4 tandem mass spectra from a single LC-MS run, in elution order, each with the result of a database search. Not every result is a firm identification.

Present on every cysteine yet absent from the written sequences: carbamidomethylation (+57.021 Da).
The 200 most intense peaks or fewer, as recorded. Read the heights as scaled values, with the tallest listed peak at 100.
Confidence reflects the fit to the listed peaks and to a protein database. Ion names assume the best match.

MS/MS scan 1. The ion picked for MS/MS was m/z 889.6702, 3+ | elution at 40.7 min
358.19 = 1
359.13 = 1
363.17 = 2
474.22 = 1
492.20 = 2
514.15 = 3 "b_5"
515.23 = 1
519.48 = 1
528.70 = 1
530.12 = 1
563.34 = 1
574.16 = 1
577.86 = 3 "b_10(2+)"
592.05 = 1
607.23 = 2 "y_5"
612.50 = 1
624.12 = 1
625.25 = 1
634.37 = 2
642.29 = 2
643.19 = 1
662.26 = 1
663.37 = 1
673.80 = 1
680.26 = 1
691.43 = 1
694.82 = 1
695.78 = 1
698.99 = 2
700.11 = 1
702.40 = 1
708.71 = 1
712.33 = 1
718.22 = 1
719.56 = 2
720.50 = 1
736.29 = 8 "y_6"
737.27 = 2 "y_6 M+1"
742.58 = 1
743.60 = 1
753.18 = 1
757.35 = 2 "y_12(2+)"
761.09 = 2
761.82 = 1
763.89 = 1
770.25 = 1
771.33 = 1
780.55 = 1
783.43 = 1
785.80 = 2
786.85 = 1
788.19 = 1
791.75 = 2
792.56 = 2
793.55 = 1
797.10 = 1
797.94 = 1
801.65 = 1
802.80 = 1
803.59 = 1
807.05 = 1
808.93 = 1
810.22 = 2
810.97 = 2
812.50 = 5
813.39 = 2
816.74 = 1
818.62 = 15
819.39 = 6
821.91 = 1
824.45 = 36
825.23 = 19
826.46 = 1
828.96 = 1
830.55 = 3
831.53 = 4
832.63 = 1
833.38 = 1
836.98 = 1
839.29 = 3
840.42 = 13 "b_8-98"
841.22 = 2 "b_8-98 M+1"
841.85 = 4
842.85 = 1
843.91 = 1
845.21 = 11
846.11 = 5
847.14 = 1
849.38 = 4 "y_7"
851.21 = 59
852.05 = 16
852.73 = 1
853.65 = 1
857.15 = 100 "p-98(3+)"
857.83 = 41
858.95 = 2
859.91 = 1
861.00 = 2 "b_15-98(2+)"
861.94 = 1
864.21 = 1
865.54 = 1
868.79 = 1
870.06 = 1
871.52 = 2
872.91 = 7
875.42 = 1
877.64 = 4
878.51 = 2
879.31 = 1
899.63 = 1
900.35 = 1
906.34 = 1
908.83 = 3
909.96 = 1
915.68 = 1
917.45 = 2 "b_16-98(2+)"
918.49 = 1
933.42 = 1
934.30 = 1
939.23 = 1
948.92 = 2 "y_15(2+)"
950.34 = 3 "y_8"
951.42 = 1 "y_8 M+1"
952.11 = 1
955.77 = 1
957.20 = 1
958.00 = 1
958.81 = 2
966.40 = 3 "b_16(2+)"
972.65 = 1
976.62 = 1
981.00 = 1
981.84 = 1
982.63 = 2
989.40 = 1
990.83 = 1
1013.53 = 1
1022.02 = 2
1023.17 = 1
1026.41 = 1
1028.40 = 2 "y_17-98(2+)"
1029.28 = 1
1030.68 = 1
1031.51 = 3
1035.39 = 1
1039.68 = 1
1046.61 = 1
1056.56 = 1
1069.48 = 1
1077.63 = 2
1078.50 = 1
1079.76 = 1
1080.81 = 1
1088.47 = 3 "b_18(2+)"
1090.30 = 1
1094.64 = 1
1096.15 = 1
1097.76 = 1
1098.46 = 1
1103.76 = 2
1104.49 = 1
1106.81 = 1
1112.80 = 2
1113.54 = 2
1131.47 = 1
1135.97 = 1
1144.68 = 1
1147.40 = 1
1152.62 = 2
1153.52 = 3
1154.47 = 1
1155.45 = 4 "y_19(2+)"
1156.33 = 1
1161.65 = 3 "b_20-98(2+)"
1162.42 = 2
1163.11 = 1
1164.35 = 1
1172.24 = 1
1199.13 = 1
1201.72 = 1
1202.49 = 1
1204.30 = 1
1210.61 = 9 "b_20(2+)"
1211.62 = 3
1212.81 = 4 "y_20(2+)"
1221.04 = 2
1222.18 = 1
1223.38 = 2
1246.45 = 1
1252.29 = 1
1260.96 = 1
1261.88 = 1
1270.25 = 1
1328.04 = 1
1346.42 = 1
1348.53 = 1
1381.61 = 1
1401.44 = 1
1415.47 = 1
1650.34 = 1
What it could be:
1. KNDGVKES(ph)SES(ph)TNT(ph)TIEDEDTK 0.25
2. KNDGVKES(ph)S(ph)ESTNT(ph)TIEDEDTK 0.10
3. KNDGVKES(ph)SES(ph)T(ph)NTTIEDEDTK 0.10
4. KNDGVKESS(ph)ES(ph)TNT(ph)TIEDEDTK 0.10
5. something unlisted 0.45

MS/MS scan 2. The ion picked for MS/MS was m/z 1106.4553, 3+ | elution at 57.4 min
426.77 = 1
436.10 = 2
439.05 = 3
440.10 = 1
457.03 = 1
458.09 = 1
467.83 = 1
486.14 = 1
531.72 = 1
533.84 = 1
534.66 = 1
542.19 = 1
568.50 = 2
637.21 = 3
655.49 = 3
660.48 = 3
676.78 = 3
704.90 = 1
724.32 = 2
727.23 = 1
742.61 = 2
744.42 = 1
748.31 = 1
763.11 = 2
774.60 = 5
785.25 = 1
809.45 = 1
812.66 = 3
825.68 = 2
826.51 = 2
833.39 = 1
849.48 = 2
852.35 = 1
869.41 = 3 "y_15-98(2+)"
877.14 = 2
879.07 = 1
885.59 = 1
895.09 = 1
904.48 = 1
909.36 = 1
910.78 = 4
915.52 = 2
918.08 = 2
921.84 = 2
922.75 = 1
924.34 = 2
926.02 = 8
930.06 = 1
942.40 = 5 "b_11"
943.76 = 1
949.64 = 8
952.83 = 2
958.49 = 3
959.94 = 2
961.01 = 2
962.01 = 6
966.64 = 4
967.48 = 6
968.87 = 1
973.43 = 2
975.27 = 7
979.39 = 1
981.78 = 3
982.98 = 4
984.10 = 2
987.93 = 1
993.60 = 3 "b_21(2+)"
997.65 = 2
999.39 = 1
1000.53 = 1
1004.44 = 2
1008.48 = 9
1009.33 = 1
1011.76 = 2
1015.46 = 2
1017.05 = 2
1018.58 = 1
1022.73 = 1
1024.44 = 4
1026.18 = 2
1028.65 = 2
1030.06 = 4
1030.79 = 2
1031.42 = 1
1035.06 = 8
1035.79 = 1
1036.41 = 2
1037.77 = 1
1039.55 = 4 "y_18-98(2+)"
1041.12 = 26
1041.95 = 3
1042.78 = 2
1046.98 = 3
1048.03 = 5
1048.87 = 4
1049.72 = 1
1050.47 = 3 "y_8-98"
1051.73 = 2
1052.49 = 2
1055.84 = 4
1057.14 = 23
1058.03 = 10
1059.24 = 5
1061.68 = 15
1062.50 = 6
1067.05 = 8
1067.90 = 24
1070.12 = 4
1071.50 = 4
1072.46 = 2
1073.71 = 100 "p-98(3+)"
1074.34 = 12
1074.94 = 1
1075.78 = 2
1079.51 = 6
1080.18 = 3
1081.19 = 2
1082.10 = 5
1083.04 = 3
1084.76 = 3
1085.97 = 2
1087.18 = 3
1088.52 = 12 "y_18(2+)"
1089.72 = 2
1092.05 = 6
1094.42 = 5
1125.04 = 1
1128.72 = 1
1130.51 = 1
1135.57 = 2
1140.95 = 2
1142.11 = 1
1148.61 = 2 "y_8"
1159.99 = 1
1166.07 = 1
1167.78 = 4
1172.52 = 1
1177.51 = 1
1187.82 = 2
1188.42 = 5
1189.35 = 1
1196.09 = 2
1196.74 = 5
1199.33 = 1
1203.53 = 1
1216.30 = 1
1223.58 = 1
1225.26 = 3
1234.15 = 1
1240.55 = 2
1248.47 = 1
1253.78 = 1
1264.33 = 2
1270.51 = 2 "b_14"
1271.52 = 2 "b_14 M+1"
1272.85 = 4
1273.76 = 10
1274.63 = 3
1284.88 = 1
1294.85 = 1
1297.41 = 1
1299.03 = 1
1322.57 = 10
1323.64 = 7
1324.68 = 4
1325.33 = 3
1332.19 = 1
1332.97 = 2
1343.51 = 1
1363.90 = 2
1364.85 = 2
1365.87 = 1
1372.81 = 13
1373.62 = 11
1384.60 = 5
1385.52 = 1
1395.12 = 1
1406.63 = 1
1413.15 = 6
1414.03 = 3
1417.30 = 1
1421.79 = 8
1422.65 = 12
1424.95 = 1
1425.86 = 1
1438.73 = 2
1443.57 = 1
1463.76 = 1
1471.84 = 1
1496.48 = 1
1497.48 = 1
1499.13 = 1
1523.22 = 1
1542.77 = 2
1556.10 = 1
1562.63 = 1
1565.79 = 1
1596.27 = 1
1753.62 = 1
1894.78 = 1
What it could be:
1. GDGGSTPTPGDSLQN(deam)PDTASEALS(ph)EPES(ph)QRR 0.50
2. GDGGSTPTPGDSLQNPDTASEALS(ph)EPES(ph)Q(deam)RR 0.35
3. something unlisted 0.15
Source protein: Mitoguardin 2 (Miga2, Q8BK03)

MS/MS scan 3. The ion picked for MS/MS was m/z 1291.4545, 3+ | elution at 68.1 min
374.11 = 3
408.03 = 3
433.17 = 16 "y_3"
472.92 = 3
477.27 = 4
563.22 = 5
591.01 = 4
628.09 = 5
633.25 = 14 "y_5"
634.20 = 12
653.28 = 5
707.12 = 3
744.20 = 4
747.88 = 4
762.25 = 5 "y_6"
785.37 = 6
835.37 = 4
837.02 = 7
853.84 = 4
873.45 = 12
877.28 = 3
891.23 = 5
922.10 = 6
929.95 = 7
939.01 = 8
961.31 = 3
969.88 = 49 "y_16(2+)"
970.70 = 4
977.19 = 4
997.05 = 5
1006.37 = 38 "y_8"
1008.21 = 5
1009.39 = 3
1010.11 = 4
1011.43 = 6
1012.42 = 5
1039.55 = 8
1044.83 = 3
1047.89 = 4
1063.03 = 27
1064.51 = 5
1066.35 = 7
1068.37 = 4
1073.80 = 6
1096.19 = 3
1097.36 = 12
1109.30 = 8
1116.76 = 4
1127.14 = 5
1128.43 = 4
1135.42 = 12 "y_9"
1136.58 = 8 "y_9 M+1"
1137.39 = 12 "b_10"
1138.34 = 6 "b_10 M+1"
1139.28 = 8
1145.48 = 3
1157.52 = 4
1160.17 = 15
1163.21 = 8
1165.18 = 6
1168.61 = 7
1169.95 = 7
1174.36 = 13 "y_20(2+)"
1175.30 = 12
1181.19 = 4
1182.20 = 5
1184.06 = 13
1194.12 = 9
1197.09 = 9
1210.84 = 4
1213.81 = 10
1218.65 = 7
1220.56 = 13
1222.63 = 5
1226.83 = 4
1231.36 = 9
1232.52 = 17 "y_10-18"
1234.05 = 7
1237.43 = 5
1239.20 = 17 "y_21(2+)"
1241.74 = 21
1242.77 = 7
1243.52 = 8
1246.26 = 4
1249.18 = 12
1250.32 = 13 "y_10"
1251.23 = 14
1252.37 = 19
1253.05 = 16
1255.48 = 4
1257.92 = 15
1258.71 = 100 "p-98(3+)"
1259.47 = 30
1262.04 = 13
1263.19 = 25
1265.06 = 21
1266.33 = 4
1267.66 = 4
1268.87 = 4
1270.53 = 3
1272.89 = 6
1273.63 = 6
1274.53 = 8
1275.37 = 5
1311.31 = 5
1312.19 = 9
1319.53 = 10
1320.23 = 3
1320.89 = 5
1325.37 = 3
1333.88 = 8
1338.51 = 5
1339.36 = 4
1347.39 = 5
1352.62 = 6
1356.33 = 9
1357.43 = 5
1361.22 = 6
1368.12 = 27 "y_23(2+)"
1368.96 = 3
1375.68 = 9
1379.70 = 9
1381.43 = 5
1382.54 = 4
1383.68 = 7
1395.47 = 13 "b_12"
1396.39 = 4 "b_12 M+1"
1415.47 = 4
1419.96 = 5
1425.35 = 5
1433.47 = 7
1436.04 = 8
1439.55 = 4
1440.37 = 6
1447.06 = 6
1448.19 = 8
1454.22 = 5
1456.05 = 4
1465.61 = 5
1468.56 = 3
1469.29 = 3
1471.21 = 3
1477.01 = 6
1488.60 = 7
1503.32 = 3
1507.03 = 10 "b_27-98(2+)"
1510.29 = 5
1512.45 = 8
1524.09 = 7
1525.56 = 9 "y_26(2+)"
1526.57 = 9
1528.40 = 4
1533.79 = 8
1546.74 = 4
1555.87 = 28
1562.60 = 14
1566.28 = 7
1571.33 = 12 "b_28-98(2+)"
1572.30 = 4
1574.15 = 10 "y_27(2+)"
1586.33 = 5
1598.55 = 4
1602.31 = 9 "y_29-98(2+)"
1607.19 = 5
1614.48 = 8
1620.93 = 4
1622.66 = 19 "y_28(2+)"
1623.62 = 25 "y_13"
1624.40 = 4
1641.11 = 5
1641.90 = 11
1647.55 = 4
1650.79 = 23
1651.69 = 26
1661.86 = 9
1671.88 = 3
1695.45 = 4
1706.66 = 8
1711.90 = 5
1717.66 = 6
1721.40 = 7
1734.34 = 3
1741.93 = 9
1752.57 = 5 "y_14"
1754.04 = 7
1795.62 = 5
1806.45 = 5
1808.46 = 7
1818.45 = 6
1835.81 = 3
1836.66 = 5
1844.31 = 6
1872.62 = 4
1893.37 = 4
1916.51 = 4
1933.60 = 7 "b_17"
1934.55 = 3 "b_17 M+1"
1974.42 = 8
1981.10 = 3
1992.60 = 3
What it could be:
1. YFEMGPPDAEEEEGS(ph)GQGEEDEEDEDEEAEEER isolated at M+1 0.85
2. YFEMGPPDAEEEEGS(ph)GQ(deam)GEEDEEDEDEEAEEER 0.15
Calculated mass: 3870.3531 Da
Matched intensity: 28%
Source protein: Nischarin (Nisch, Q80TM9)

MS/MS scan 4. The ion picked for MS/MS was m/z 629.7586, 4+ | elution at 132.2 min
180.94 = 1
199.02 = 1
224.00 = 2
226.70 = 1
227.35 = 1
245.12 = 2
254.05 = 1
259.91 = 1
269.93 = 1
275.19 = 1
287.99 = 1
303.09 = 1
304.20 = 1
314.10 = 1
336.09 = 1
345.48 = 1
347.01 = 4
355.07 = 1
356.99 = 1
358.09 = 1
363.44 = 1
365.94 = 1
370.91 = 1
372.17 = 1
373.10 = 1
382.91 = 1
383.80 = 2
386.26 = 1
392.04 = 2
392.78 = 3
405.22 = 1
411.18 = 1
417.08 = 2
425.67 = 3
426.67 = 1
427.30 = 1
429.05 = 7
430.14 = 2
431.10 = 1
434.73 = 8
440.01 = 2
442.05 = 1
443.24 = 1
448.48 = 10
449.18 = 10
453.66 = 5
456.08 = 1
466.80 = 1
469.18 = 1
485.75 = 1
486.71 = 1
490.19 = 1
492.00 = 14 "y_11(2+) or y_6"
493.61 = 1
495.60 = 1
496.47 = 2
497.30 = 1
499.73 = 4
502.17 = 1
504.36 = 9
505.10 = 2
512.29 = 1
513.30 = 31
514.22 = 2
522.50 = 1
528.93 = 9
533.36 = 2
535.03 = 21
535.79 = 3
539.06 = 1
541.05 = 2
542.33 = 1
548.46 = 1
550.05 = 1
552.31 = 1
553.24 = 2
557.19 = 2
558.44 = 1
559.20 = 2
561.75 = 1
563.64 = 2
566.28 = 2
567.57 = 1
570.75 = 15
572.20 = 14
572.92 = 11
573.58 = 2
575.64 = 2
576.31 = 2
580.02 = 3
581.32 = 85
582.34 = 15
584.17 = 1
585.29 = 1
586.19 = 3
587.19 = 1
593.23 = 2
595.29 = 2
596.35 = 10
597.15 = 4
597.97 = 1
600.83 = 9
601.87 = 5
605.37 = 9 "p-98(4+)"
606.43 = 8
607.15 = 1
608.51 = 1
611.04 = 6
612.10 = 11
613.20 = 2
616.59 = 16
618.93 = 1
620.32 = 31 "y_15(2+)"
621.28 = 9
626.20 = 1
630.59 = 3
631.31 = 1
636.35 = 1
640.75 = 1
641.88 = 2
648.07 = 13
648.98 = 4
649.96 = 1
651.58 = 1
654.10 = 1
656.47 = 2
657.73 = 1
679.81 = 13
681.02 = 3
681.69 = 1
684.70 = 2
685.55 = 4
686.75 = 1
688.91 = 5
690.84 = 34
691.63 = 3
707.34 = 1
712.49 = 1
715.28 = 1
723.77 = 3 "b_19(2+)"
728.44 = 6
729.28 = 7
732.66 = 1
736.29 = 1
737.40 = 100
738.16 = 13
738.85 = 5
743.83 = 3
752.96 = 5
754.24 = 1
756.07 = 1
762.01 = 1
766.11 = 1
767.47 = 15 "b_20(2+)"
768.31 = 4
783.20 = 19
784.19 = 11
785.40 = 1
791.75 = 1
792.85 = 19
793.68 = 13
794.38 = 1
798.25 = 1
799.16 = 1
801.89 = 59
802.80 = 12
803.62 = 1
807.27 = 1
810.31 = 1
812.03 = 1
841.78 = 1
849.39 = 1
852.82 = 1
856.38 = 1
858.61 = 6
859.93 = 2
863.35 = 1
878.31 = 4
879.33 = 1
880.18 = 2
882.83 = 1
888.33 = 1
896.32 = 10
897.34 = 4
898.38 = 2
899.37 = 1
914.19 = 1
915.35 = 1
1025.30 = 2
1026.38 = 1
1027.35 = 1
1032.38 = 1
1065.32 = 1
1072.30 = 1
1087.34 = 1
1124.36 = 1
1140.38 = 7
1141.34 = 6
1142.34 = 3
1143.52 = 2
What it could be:
1. GGSGGGGS(ph)ISGGGYGSGGGSGGRYGSGGGSK isolated at M+1 0.25
2. GGSGGGGSIS(ph)GGGYGSGGGSGGRYGSGGGSK isolated at M+1 0.10
3. GGS(ph)GGGGSISGGGYGSGGGSGGRYGSGGGSK isolated at M+1 0.05
4. something unlisted 0.60

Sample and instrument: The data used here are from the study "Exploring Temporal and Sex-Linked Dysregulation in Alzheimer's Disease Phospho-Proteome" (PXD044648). Source organism: Mus musculus. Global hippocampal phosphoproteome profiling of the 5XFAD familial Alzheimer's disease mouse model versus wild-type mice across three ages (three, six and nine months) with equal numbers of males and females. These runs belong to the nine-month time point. Sample details: material: hippocampus; time: 9 months of age; extract: TiO2-enriched phosphopeptides. Protease: trypsin. The fragmentation method was CID, and the measurements were made on LTQ Orbitrap Elite. The fragment scans are low resolution (about ±0.5 m/z).